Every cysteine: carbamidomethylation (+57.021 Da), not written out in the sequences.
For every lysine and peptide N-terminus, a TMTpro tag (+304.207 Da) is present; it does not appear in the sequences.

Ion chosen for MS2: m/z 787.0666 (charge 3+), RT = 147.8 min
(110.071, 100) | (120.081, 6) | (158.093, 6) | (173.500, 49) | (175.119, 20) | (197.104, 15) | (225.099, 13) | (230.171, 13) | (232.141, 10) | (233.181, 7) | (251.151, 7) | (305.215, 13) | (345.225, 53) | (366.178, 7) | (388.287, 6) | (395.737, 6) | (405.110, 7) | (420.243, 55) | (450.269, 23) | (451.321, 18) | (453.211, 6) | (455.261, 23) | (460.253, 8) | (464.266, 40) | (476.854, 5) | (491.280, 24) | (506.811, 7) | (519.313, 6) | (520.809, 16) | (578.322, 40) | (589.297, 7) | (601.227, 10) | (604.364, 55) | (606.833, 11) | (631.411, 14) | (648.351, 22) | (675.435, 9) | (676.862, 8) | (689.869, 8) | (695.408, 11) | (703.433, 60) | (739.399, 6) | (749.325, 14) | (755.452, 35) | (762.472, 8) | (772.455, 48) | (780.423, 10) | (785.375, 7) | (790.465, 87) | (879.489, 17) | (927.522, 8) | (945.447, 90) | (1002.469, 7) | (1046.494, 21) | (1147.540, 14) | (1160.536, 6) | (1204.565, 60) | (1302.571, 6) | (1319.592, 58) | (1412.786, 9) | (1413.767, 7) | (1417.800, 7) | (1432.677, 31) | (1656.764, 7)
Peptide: N[+0.9840]ALVSHLDGTTPVCEDIGR
Match probability: 0.99
Runners-up: none close
PTMs: deamidation on N1
Calculated monoisotopic mass: 2358.1810 Da
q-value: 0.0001
From protein: Cytochrome b-c1 complex subunit 1, mitochondrial (Uqcrc1, Q9CZ13)
Protein's organism: Mus musculus
Residues the ladder does not order: P12-V13
Assigned peaks: imm. H (110.071), y1-NH3 (158.093), y1 (175.119), int. SH-CO (197.104), int. SH (225.099), y2 (232.141), int. HL (251.151), tag ion (305.215), y3 (345.225), int. HLD (366.178), int. CED (405.110), b1 (420.243), int. SHLD (453.211), b6-H2O++ (455.261), y4 (460.253), b6++ (464.266), b2 (491.280), b7++ (520.809), b8++ (578.322), y5 (589.297), int. PVCED (601.227), b3 (604.364), b9++ (606.833), b10-H2O++ (648.351), a4 (675.435), b4 (703.433), y6 (749.325), a5 (762.472), b5-H2O (772.455), y14++ (785.375), b5 (790.465), b6 (927.522), y8 (945.447), y9 (1046.494), y10 (1147.540), y11 (1204.565), y12-NH3 (1302.571), y12 (1319.592), y13 (1432.677), y15 (1656.764)

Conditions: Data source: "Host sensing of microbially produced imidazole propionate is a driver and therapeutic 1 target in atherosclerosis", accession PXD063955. The origin of the sample is Mus musculus. Enzyme: trypsin. Peptides were fragmented with HCD and the spectra were recorded on Orbitrap Fusion.